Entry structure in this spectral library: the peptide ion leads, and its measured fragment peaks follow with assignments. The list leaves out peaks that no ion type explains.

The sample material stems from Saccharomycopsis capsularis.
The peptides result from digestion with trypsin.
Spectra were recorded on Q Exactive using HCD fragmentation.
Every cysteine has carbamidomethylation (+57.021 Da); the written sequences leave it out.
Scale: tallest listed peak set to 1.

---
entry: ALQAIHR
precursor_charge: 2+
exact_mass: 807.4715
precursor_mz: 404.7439
mz_array: [101.071,110.071,157.107,157.133,158.092,175.119,185.127,242.149,295.151,304.170,312.176,313.185,425.260,496.297,607.325,624.354]
intensity_array: [0.33,0.51,0.06,1.00,0.12,0.82,0.24,0.06,0.05,0.20,0.14,0.14,0.27,0.58,0.18,0.56]
ion: ["Q immonium","H immonium","y(1)-H2O","a(2)","y(1)-NH3","y(1)","b(2)","int(LQ)","y(2)-NH3","y(5)-NH3(2+)","y(2)","b(3)","y(3)","y(4)","y(5)-NH3","y(5)"]
Estimated probability: 98%